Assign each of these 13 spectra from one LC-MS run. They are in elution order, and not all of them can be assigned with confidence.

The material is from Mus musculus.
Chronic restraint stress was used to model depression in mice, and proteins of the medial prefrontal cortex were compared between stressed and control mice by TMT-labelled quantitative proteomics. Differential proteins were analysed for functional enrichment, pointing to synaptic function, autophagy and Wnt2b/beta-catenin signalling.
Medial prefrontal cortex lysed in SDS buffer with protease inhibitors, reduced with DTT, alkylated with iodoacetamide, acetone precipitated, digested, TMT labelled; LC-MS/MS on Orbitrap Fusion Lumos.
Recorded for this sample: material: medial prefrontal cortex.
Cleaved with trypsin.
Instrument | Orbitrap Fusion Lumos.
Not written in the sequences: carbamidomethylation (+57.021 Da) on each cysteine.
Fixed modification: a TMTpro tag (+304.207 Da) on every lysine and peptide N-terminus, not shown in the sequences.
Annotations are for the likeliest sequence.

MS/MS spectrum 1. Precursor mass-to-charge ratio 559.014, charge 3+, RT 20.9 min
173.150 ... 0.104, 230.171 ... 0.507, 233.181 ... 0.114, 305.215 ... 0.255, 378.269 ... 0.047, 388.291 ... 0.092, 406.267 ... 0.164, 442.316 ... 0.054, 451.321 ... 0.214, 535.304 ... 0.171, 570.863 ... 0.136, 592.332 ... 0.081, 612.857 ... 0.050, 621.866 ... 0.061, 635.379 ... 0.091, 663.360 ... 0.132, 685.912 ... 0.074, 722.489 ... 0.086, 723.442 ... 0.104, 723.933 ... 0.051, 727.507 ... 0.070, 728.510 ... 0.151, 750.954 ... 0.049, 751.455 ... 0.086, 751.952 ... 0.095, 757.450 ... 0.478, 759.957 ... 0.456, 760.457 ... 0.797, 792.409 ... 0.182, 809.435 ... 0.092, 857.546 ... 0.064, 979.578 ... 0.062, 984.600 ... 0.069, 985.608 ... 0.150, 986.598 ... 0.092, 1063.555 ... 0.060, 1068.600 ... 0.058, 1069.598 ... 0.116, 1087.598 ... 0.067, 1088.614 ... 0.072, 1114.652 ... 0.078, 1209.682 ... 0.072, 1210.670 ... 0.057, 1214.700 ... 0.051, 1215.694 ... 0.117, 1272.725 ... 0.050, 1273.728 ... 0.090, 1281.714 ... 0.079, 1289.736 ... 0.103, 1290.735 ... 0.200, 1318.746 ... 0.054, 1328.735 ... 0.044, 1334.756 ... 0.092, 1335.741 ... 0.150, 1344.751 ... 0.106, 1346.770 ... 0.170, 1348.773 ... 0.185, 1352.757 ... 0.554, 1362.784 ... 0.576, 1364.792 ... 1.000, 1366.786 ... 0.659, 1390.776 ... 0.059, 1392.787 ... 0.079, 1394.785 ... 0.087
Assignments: 305.215 -> whole tag, 378.269 -> a1, 406.267 -> b1, 442.316 -> y2 2+, 451.321 -> y1, 535.304 -> b2, 570.863 -> y5 2+, 592.332 -> b3, 612.857 -> b6 2+, 635.379 -> y6 2+, 663.360 -> b4, 792.409 -> b5
Potential peptides:
- TEGAEKK - fairly high, 90%

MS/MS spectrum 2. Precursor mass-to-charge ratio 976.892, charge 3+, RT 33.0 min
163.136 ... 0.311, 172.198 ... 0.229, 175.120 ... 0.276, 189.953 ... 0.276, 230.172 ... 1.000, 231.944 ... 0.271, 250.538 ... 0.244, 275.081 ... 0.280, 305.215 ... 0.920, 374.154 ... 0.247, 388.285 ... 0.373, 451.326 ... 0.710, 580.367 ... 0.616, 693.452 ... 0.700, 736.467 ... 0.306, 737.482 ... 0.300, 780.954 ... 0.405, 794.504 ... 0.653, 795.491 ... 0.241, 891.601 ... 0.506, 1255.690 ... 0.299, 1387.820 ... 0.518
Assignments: 305.215 -> whole tag, 451.326 -> y1, 580.367 -> y2, 693.452 -> y3, 780.954 -> b12 2+, 794.504 -> y4, 891.601 -> b3, 1255.690 -> y9
Potential peptides:
- GPKPGGLGSGSGISSGTETLEK - fairly high, 90%

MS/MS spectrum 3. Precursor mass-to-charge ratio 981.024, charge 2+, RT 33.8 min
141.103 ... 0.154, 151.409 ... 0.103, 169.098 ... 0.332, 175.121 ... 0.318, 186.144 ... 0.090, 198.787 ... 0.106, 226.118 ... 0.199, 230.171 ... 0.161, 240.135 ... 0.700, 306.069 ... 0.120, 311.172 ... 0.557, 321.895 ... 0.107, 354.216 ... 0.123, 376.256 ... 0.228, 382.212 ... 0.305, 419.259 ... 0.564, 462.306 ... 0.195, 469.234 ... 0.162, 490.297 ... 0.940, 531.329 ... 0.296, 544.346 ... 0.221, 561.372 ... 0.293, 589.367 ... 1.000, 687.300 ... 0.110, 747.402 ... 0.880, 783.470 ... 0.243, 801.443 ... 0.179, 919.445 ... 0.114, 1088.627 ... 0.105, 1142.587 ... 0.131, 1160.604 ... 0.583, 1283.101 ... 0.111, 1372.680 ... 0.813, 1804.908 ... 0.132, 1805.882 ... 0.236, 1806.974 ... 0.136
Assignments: 175.121 -> y1, 419.259 -> b1, 462.306 -> a2, 490.297 -> b2, 531.329 -> y5, 561.372 -> a3, 589.367 -> b3, 747.402 -> y7, 801.443 -> b5, 919.445 -> y9, 1142.587 -> y11-H2O, 1160.604 -> y11, 1372.680 -> y13
Potential peptides:
- NAVPDIQGDSEAVSVR - high, 99%

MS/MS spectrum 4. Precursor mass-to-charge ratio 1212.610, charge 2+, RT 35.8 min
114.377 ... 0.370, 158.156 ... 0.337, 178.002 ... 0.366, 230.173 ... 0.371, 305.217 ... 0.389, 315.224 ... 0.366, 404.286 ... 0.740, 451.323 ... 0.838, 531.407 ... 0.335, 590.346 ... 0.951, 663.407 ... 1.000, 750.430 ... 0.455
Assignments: 305.217 -> whole tag, 404.286 -> b1, 451.323 -> y1, 590.346 -> b3, 663.407 -> y3, 750.430 -> y4
Potential peptides:
- VADYCENNYIQSPDK - fairly high, 90%

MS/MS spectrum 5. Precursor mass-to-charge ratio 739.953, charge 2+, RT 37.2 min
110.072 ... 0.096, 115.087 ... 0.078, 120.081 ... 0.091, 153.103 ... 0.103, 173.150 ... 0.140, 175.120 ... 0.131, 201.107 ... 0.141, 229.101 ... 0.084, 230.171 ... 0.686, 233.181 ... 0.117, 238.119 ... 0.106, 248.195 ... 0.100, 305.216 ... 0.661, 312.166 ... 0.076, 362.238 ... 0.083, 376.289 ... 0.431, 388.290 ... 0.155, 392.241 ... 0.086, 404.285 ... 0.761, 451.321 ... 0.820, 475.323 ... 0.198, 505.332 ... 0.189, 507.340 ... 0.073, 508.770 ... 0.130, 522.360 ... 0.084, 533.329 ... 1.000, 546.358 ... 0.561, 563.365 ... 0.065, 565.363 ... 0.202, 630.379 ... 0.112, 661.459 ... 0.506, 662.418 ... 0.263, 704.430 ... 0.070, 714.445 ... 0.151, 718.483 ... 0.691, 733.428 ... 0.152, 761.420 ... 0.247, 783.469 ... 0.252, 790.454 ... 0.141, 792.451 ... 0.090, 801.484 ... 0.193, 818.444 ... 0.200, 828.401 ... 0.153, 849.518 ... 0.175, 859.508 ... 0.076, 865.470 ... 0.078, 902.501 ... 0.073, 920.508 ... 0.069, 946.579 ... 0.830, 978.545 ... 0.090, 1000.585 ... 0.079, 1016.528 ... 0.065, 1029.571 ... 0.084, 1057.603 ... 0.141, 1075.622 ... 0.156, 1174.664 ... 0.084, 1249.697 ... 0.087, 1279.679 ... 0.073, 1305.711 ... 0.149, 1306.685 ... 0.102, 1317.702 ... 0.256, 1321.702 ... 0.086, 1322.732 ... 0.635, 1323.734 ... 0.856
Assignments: 201.107 -> int PM-CO, 229.101 -> int PM, 305.216 -> whole tag, 376.289 -> a1, 404.285 -> b1, 451.321 -> y1, 505.332 -> a2, 533.329 -> b2, 630.379 -> b3, 661.459 -> y3, 718.483 -> y4, 733.428 -> a4, 761.420 -> b4, 790.454 -> a5, 818.444 -> b5, 849.518 -> y5, 946.579 -> y6, 1057.603 -> y7-H2O, 1075.622 -> y7
Potential peptides:
- VEPMGPLK - high, 99%

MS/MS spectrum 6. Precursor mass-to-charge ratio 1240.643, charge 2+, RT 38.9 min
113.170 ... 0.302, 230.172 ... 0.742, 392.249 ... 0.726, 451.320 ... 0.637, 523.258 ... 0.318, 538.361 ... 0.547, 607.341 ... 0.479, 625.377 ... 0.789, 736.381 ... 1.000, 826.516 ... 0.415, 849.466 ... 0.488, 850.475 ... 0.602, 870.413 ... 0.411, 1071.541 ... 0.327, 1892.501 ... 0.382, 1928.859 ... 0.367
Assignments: 392.249 -> b1, 451.320 -> y1, 538.361 -> y2, 607.341 -> b3, 625.377 -> y3, 736.381 -> b4, 849.466 -> b5
Potential peptides:
- SSQEIETSSCLESLSSK - fairly high, 90%

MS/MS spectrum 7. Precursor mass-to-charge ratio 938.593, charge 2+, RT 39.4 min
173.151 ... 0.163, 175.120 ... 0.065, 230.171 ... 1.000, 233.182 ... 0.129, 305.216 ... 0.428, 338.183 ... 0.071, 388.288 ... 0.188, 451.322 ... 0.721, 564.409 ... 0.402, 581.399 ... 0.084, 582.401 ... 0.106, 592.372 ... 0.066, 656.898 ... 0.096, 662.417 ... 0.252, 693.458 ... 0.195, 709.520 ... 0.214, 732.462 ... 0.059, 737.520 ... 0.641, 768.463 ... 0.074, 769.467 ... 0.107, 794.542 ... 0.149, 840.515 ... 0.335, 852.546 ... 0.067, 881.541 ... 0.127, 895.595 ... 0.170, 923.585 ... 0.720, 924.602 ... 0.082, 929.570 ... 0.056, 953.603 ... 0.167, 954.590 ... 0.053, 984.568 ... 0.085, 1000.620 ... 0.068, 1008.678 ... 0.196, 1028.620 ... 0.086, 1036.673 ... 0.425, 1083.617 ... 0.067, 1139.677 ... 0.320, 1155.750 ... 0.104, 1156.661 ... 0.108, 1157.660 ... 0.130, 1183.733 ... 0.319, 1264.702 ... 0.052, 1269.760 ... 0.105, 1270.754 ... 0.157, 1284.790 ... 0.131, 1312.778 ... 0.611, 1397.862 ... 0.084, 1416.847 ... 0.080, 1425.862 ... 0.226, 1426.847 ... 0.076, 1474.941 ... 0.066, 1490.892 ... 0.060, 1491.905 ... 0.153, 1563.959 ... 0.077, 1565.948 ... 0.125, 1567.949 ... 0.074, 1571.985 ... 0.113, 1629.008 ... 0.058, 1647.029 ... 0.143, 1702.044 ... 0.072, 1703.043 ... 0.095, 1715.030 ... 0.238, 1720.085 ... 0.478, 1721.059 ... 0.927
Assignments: 305.216 -> whole tag, 451.322 -> y1, 564.409 -> y2, 592.372 -> b5 2+, 656.898 -> b6 2+, 693.458 -> y3, 709.520 -> a1, 737.520 -> b1, 794.542 -> b2, 840.515 -> y4, 895.595 -> a3, 923.585 -> b3, 953.603 -> y5, 1008.678 -> a4, 1036.673 -> b4, 1139.677 -> y7, 1155.750 -> a5, 1183.733 -> b5, 1284.790 -> a6, 1312.778 -> b6, 1397.862 -> a7, 1425.862 -> b7
Potential peptides:
- KGEIFELK - high, 99%

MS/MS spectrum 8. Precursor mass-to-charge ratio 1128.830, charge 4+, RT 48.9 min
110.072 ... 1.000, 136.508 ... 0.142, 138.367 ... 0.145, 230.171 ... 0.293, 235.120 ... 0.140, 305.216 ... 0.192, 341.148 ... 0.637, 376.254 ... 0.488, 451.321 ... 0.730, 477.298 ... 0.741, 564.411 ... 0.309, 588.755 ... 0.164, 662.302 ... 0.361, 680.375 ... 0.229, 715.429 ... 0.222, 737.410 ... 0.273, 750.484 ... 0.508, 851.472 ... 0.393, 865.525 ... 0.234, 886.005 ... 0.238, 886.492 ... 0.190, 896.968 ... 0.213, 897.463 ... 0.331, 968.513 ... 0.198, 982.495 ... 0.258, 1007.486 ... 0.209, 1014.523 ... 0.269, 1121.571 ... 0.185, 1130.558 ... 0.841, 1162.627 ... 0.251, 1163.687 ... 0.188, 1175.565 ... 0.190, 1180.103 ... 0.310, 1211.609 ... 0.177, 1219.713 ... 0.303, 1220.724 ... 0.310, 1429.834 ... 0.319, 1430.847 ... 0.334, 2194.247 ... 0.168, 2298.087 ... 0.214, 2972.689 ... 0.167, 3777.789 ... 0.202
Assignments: 110.072 -> imm H, 235.120 -> int HP, 305.216 -> whole tag, 341.148 -> int PQD, 376.254 -> b1, 451.321 -> y1, 477.298 -> b2, 564.411 -> y2, 715.429 -> y10 2+, 737.410 -> b4, 750.484 -> y3, 851.472 -> b5, 865.525 -> y4, 896.968 -> b13 2+, 897.463 -> b13 2+ M+1, 982.495 -> b15 2+, 1014.523 -> b6, 1211.609 -> b19 2+, 1219.713 -> y8, 1220.724 -> y8 M+1, 1429.834 -> y10, 1430.847 -> y10 M+1
Potential peptides:
- ATPYNYPVPVRDDGNM[+15.9949]PDVPSHPQDPLGPSLDWLK - fairly high, 90%

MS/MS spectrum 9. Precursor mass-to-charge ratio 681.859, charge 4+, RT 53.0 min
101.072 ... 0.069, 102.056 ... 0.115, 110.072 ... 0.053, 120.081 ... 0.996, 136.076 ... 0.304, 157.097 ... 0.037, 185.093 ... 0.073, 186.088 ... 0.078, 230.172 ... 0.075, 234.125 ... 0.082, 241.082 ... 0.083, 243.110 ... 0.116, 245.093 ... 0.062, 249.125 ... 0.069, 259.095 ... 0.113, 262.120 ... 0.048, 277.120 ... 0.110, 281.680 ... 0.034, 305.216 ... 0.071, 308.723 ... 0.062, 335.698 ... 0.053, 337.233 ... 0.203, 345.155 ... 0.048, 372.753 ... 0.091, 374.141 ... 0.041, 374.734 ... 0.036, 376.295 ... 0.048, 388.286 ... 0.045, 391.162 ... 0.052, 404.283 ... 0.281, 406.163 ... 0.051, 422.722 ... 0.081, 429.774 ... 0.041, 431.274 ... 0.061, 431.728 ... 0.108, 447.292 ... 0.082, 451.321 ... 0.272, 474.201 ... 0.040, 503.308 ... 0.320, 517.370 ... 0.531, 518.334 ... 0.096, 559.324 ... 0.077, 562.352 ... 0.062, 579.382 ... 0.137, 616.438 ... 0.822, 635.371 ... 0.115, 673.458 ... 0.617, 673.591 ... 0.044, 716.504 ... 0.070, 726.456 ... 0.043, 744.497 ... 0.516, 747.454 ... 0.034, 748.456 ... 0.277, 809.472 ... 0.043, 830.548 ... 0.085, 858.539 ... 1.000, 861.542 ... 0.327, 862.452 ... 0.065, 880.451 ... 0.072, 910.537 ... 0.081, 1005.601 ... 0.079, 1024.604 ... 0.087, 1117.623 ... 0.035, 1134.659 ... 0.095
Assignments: 101.072 -> imm Q, 120.081 -> imm F, 281.680 -> y2-NH3 2+, 305.216 -> whole tag, 447.292 -> b2, 451.321 -> y1, 518.334 -> b3, 562.352 -> y2-NH3, 579.382 -> y2, 726.456 -> y3, 862.452 -> b6-H2O, 880.451 -> b6, 910.537 -> y5
Potential peptides:
- AAACTTLGQMATDFAPSFQK - fairly high, 90%
Probably mixed in: TATGLLYVIETQK (3+, m/z 682.41): 635.371 -> b4, 748.456 -> b5, 809.472 -> y4, 861.542 -> b6, 1024.604 -> b7

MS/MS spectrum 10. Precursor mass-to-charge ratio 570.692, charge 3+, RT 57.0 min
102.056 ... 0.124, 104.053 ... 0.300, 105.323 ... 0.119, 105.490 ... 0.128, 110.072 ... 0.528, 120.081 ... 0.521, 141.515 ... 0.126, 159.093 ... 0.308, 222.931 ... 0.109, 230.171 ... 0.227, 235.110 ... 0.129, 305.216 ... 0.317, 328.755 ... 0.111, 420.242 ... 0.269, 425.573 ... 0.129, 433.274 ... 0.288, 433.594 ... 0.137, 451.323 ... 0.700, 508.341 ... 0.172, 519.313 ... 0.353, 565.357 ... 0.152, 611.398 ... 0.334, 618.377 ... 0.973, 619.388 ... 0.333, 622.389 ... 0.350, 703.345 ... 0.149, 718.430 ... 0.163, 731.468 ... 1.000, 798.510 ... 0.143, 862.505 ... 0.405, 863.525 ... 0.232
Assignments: 104.053 -> imm M, 305.216 -> whole tag, 420.242 -> b1, 451.323 -> y1, 519.313 -> b2, 565.357 -> y2, 618.377 -> b3, 622.389 -> y3, 731.468 -> b4, 862.505 -> b5
Potential peptides:
- DVVIMLLGNK - low, 50%
- DVVLMLLGNK - low, 50%

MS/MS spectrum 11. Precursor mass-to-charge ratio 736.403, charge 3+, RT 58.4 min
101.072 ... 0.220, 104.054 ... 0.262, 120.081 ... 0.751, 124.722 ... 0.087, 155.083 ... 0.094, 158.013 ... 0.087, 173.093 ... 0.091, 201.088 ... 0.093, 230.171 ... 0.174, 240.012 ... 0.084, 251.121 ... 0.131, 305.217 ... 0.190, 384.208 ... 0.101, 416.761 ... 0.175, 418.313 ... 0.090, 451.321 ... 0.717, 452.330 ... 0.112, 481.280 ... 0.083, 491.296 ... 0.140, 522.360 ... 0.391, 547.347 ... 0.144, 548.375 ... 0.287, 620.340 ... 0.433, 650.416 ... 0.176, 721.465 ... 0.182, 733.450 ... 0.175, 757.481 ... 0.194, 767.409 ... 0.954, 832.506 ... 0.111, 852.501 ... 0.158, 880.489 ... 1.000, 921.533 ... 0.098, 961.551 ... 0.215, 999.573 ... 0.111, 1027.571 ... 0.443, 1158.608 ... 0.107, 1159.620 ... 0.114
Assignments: 101.072 -> imm Q, 104.054 -> imm M, 120.081 -> imm F, 173.093 -> int AE-CO, 201.088 -> int AE, 305.217 -> whole tag, 451.321 -> y1, 491.296 -> b1, 522.360 -> y2, 620.340 -> b2, 650.416 -> y3, 721.465 -> y4, 767.409 -> b3, 832.506 -> y5-H2O, 852.501 -> a4, 880.489 -> b4, 921.533 -> y6, 999.573 -> a5, 1027.571 -> b5, 1158.608 -> b6, 1159.620 -> b6 M+1
Potential peptides:
- WEFIFMQAEAQAK - high, 99%

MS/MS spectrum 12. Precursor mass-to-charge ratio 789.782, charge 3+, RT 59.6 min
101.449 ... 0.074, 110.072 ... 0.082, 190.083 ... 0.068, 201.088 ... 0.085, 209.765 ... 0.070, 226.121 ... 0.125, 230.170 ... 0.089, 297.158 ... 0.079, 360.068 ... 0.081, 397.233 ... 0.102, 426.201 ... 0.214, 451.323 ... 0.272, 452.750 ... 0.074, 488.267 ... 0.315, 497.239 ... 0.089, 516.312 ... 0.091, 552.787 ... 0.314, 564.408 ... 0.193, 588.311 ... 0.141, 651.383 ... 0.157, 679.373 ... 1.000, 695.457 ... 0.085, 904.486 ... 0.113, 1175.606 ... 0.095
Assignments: 201.088 -> int AE, 226.121 -> int PQ, 297.158 -> int PQA, 426.201 -> int PQAE, 451.323 -> y1, 497.239 -> int PQAEA, 516.312 -> b3, 564.408 -> y2, 651.383 -> a4, 679.373 -> b4, 695.457 -> y3, 904.486 -> b6, 1175.606 -> b9
Potential peptides:
- GPGYPQAEALLAEAMLK - fairly high, 90%

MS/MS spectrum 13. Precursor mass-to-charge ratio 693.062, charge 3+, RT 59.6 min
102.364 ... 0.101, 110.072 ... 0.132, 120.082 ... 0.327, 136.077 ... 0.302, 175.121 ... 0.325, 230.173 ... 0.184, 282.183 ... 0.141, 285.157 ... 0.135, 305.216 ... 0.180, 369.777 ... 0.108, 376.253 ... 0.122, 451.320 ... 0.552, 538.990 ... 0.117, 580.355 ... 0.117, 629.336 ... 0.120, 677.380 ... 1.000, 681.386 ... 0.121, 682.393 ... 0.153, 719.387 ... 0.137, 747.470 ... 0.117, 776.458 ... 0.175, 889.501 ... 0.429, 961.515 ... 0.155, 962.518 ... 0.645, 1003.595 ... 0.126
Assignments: 175.121 -> y1, 285.157 -> int GLN, 305.216 -> whole tag, 376.253 -> b1, 677.380 -> b4, 719.387 -> y6, 776.458 -> b5, 889.501 -> y8, 962.518 -> b7
Potential peptides:
- ASVDVADLIGLNLVMSR - fairly high, 90%